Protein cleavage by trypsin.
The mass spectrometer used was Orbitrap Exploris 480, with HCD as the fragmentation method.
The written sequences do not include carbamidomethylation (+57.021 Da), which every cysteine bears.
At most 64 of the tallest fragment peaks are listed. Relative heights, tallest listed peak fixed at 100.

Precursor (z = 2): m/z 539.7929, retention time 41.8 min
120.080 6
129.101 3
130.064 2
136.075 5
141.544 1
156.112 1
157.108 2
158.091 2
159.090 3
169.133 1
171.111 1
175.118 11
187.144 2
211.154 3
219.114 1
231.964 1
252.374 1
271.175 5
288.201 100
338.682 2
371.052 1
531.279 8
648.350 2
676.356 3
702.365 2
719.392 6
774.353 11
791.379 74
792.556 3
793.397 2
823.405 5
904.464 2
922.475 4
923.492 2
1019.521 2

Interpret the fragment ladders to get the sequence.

The precursor appears at m/z 539.7929 with charge 2+; its neutral mass is 1077.571 Da.

y ladder from the C-terminus, baseline water + proton = 19.018:
y1 175.118: +156.100 = R
y2 288.201: +113.083 = L/I
y? 823.405: +535.204 = an unassigned stretch
y? 922.475: +99.070 = V
Mass difference, last y ion to MH+: 156.10 = R

b ions: N-terminus first, starting mass one proton (1.007):
b? 676.356: +675.349 = an unassigned stretch
b? 791.379: +115.023 = D
b? 904.464: +113.085 = L/I
The gap from the last b ion to the whole peptide (MH+, less water) is 156.10, which corresponds to R

Given the precursor mass, the b ion at 676.356 and the y ion at 823.405 break bonds that are 420.18 apart: an unassigned stretch

Putting the steps together: RV[420.18]DLR. This is not a full sequence. L is written for L/I.

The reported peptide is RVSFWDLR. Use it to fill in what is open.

420.18 = SFW (calculated 420.180)
Whole peptide: calculated 1077.572 Da, measured 1077.571.

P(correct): 99%
Fragment assignments:
- y2, 288.201
- b6, 791.379
- y1, 175.118
- b6-NH3, 774.353
- precursor-NH3^2, 531.279
- imm. F, 120.080
- y2-NH3, 271.175
- y6, 823.405
- y7, 922.475
- b5, 676.356
- imm. W, 159.090
- b7, 904.464
- b5^2, 338.682
- y1-NH3, 158.091
- y1-H2O, 157.108